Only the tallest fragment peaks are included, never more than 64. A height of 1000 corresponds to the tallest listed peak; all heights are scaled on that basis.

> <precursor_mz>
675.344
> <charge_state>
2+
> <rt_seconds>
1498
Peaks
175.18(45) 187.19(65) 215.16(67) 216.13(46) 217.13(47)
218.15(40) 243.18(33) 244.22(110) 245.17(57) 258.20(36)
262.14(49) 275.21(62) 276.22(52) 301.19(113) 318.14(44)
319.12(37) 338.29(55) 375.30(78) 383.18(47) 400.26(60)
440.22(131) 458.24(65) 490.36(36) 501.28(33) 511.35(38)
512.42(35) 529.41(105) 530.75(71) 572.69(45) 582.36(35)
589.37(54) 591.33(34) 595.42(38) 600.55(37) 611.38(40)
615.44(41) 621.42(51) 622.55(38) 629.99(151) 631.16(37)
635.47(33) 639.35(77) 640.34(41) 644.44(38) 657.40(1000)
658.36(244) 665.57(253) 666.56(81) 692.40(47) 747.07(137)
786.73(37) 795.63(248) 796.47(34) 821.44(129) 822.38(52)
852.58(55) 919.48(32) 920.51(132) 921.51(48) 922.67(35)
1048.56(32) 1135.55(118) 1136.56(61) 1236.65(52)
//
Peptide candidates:
1) ITSQVETTEVDK, probability 0.99
Molecular formula: C56H96N14O24; Theoretical neutral mass: 1348.6722 Da; Matched intensity: 23%
Peak assignments: a2 = 187.19, b2 = 215.16, y2-H2O = 244.22, y2 = 262.14, y4 = 490.36, a5 = 501.28, b5-H2O = 511.35, b5 = 529.41, y5 = 591.33, y6 = 692.40, y7 = 821.44, y7 13C = 822.38, y8 = 920.51, y8 13C = 921.51, y9 = 1048.56, y10 = 1135.55, y10 13C = 1136.56, y11 = 1236.65

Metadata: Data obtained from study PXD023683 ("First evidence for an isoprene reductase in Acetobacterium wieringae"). Sample conditions: organism: enrichment culture (Acetobacterium wieringae and Comamonas sp.); material: cells; medium: H2/bicarbonate minimal medium; treatment: no isoprene; time: 10 days. Enzyme used for proteolysis: trypsin. Peptides were fragmented with HCD and the spectra were recorded on Orbitrap Fusion Lumos. Expect fragment mass errors of up to 0.5 m/z.